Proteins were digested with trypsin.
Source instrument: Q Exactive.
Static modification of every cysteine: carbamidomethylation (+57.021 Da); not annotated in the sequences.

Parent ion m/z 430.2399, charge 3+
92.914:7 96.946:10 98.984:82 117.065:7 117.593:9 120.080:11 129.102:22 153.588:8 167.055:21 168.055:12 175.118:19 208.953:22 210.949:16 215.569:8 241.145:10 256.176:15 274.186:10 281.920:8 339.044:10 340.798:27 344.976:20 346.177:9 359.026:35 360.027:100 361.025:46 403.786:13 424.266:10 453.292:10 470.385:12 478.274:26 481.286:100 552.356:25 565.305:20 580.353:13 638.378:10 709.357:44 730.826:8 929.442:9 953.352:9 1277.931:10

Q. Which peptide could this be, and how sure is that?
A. RVPAGVGSSGFVR (prob. 99%)

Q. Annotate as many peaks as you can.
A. 175.12 (y1); 274.19 (y2); 478.27 (y4); 565.31 (y5); 709.36 (y7); 256.18 (b2); 424.27 (b4); 481.29 (b5); 241.15 (b5²⁺); 580.35 (b6); 346.18 (y7-H2O²⁺); 120.08 (b2-NH3²⁺); 453.29 (a5); 552.36 (a6)

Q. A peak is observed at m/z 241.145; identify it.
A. The m/z 241.145 peak is b5²⁺, meaning the first 5 residues (RVPAG), charge 2+.

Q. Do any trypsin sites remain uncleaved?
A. 1, located after R1.

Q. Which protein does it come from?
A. tRNA-splicing ligase RtcB (rtcB, A0A0K2GFB1), residues 130 to 142.

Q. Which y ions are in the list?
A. y1, y2, y4, y5 and y7.